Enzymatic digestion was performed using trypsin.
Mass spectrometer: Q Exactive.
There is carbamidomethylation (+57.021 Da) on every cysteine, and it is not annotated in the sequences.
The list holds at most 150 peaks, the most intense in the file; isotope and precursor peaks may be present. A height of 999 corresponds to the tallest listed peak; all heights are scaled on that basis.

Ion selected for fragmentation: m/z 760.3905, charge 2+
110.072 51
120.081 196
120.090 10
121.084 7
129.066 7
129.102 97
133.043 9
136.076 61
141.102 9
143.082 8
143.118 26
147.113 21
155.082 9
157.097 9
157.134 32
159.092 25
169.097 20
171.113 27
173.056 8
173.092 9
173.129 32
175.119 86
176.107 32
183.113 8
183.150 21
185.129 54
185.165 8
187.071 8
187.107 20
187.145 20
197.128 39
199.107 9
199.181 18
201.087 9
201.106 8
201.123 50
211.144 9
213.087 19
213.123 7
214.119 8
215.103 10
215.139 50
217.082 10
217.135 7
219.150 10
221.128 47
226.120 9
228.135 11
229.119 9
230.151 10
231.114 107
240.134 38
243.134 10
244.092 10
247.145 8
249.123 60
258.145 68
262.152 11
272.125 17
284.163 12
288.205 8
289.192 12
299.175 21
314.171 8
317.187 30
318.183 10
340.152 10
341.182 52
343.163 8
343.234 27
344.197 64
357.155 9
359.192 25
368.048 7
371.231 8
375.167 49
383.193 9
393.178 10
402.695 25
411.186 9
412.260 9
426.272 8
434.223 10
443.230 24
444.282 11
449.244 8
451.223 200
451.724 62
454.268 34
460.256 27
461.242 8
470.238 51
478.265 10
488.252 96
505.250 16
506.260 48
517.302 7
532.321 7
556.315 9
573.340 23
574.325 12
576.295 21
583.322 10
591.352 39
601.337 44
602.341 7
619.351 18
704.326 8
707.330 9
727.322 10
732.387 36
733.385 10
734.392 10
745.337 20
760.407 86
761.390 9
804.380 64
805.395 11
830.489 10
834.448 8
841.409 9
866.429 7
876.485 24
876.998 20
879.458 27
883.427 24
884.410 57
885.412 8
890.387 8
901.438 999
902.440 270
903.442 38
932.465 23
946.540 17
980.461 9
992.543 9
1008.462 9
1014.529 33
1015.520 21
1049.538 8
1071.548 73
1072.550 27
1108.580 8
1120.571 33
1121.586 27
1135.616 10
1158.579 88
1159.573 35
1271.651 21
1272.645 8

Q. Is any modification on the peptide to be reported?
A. No, nothing to report.

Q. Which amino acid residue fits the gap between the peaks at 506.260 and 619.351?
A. The distance between the peaks is 113.091, which fits the residue mass of leucine or isoleucine (L/I), 113.084.

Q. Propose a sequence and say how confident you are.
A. FTLSGIPPMAAGMAR
ID confidence: high, 99%

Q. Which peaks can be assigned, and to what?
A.
175.12	y(1)
434.22	y(4)
505.25	y(5)
576.30	y(6)
707.33	y(7)
804.38	y(8)
402.70	y(8)++
901.44	y(9)
451.22	y(9)++
1014.53	y(10)
1071.55	y(11)
1158.58	y(12)
1271.65	y(13)
249.12	b(2)
449.24	b(4)
506.26	b(5)
619.35	b(6)
884.41	y(9)-NH3
231.11	b(2)-H2O
344.20	b(3)-H2O
488.25	b(5)-H2O
601.34	b(6)-H2O
221.13	a(2)
478.27	a(5)
591.35	a(6)
129.07	int(AG)
143.08	int(AA)
143.12	int(GI-CO)
171.11	int(GI)
173.13	int(LS-CO)
183.11	int(LS-H2O)
183.15	int(IP-CO)
187.15	int(TL-CO)
197.13	int(TL-H2O)
201.12	int(LS)
211.14	int(IP)
215.14	int(TL)
240.13	int(LSG-H2O)
258.15	int(LSG)
359.19	int(TLSG)
371.23	int(LSGI)
120.08	immonium F
121.08	immonium F M+1
451.72	y(9)++ M+1
602.34	b(6)-H2O M+1
885.41	y(9)-NH3 M+1
902.44	y(9) M+1
903.44	y(9) M+2
1072.55	y(11) M+1
1159.57	y(12) M+1
1272.65	y(13) M+1

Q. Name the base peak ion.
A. m/z 901.438 represents y(9), namely the last 9 residues (PPMAAGMAR), charge 1+.

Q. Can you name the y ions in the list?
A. y1, y4, y5, y6, y7, y8, y9, y10, y11, y12 and y13.

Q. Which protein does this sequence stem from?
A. Chaperone protein HscA homolog (hscA, Q1D2G2), residues 453 to 467.